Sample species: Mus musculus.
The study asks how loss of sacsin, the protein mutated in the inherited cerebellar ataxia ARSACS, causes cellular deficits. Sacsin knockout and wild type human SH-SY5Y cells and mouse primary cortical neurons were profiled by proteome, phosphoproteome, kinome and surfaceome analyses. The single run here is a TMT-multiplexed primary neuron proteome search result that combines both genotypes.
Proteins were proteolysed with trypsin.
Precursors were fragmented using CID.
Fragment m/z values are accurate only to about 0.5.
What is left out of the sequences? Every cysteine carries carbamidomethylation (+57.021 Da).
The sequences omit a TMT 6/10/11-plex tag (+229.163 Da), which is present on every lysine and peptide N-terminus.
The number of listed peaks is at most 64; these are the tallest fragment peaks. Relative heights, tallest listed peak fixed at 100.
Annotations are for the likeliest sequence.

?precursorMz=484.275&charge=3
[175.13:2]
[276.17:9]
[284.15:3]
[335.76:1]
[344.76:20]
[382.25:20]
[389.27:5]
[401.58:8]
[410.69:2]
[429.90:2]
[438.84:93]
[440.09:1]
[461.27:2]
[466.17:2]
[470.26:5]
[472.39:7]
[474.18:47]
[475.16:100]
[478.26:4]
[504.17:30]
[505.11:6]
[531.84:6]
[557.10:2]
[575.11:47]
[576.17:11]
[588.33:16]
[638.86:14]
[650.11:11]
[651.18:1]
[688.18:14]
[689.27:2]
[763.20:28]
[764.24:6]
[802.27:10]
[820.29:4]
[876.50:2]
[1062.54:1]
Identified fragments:
y1: 175.13
y2: 276.17
y4: 504.17
y5: 575.11
y6: 688.18
y6^2: 344.76
y7^2: 401.58
b4: 650.11
b5: 763.20
b5^2: 382.25
b6^2: 438.84
b7^2: 474.18
b8^2: 531.84
b9^2: 588.33
b10^2: 638.86
precursor-H2O^3: 478.26
y4 M+1: 505.11
y5 M+1: 576.17
b4 M+1: 651.18
y6 M+1: 689.27
b5 M+1: 764.24
Interpretation: SFDALLADLTR
Confidence in the match: 99%
Modified residues: only the fixed ones
Calculated monoisotopic mass: 1449.8030 Da
Explained intensity: 73%
Protein match: Neuronal migration protein doublecortin (Dcx, O88809)
Protein positions: 79-89
Organism: Mus musculus